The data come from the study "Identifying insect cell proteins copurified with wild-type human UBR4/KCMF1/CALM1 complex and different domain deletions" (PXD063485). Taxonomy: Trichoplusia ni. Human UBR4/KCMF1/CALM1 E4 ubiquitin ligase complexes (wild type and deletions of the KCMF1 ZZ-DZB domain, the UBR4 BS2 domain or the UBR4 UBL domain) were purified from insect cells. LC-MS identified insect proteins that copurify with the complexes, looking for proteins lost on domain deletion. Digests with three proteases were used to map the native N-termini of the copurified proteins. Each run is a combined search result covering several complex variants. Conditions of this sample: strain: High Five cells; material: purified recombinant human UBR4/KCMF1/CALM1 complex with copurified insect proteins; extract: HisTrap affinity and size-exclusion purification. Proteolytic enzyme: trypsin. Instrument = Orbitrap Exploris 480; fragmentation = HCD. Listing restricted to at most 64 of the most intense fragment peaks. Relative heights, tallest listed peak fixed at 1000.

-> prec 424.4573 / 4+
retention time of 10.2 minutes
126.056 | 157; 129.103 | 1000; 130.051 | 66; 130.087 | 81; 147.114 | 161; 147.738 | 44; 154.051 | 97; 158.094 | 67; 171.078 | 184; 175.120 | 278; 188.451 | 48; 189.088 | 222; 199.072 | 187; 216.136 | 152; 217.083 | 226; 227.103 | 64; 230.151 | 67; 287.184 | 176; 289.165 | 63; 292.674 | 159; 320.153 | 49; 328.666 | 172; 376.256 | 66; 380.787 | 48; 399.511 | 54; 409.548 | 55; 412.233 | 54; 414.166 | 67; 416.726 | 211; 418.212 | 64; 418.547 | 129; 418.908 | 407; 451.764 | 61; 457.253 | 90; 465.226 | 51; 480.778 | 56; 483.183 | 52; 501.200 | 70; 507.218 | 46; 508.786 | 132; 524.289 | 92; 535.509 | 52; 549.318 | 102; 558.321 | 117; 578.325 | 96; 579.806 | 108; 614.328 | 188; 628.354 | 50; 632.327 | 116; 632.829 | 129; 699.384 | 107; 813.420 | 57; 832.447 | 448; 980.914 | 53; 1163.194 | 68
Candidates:
- QSSESESKPETETKK 90%
Mods: none; Molecular formula: C68H115N19O31; Theoretical neutral mass: 1693.8006 Da; Mass error: -0.3 ppm; Backbone bonds with an ion: 6 of 14; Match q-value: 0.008; Neutral mass: 1693.800 Da; Order taken from the database: Q1-E4, S5-E6, P9-E12, T13-K14
Ions assigned:
126.056 | 157 [n/a]; 129.103 | 1000 [y1-H2O]; 130.051 | 66 [n/a]; 130.087 | 81 [y1-NH3]; 147.114 | 161 [y1]; 147.738 | 44 [n/a]; 154.051 | 97 [n/a]; 158.094 | 67 [n/a]; 171.078 | 184 [n/a]; 175.120 | 278 [n/a]; 188.451 | 48 [n/a]; 189.088 | 222 [n/a]; 199.072 | 187 [b2-NH3]; 216.136 | 152 [n/a]; 217.083 | 226 [n/a]; 227.103 | 64 [n/a]; 230.151 | 67 [n/a]; 287.184 | 176 [n/a]; 289.165 | 63 [n/a]; 292.674 | 159 [n/a]; 320.153 | 49 [n/a]; 328.666 | 172 [n/a]; 376.256 | 66 [y3]; 380.787 | 48 [n/a]; 399.511 | 54 [n/a]; 409.548 | 55 [n/a]; 412.233 | 54 [n/a]; 414.166 | 67 [b4-H2O]; 416.726 | 211 [y7²⁺]; 418.212 | 64 [n/a]; 418.547 | 129 [n/a]; 418.908 | 407 [n/a]; 451.764 | 61 [n/a]; 457.253 | 90 [n/a]; 465.226 | 51 [n/a]; 480.778 | 56 [y8²⁺]; 483.183 | 52 [n/a]; 501.200 | 70 [b5-H2O]; 507.218 | 46 [n/a]; 508.786 | 132 [n/a]; 524.289 | 92 [y9²⁺]; 535.509 | 52 [n/a]; 549.318 | 102 [n/a]; 558.321 | 117 [n/a]; 578.325 | 96 [n/a]; 579.806 | 108 [y10-H2O²⁺]; 614.328 | 188 [n/a]; 628.354 | 50 [n/a]; 632.327 | 116 [y11²⁺]; 632.829 | 129 [y11²⁺+i]; 699.384 | 107 [n/a]; 813.420 | 57 [n/a]; 832.447 | 448 [y7]; 980.914 | 53 [n/a]; 1163.194 | 68 [n/a]